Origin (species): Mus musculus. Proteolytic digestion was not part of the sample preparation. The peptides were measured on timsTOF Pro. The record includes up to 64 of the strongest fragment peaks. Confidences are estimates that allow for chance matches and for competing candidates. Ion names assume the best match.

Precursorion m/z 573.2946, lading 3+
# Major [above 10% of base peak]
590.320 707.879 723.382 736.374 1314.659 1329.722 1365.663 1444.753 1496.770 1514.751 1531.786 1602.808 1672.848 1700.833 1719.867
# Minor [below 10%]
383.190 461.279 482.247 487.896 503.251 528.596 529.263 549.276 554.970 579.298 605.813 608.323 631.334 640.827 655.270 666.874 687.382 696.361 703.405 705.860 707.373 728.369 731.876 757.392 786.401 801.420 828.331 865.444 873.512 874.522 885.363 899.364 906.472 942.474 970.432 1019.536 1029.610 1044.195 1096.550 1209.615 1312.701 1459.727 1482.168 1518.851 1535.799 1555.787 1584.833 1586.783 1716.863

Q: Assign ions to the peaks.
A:
y4+	461.28
y5+ +E	590.32
y6+ +I	703.41
y8+ +GI	873.51
y9+ +R	1029.61
y11+ +NW	1329.72
y12+ +D	1444.75
y13+ +S	1531.79
y11-NH3+	1312.70
y13-NH3+	1514.75
y13-H2O++	757.39
b6-NH3+	828.33
b7-NH3+	885.36

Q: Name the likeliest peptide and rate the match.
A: WSDNWRGIIESKRA (0.99)